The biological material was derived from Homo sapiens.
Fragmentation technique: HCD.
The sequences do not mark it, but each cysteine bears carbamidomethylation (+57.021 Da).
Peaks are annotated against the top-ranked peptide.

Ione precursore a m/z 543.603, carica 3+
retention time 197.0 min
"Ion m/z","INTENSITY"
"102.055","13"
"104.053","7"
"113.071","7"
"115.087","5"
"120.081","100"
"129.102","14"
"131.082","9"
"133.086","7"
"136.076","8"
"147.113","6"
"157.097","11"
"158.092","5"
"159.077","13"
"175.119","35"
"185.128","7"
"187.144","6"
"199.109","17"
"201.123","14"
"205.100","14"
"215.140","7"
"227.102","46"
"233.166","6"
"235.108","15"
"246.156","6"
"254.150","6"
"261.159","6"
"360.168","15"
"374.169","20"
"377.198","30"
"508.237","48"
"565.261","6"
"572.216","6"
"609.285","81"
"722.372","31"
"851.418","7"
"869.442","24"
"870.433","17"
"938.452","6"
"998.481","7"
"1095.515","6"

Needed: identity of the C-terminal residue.
Arginine, R.

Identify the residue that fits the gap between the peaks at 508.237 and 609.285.
Taking the difference yields 101.048, in agreement with threonine (T), residue mass 101.048.

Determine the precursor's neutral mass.
Neutral mass: 1627.787 Da; formula: (m/z − 1.00728) × 3.

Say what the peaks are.
y1+ +R (175.12) | y2+ +A (246.16) | y3+ +M (377.20) | y4+ +M (508.24) | y5+ +T (609.29) | y6+ +L (722.37) | y7+ +F (869.44) | y8+ +E (998.48) | b2+ +GT (159.08) | y1-NH3+ (158.09) | y3-NH3+ (360.17) | b3-H2O+ (254.15) | a2+ (131.08) | int(TI-CO) (187.14) | int(PE-CO) (199.11) | int(TI) (215.14) | int(PE) (227.10) | int(FL-CO) (233.17) | int(FL) (261.16) | int(FPE) (374.17) | E immonium (102.06) | M immonium (104.05) | F immonium (120.08)

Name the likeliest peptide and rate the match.
GTIDFPEFLTMMAR (prob. 0.99)

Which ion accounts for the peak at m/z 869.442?
That peak, m/z 869.442, is y7+: the last 7 residues (FLTMMAR), charge 1+.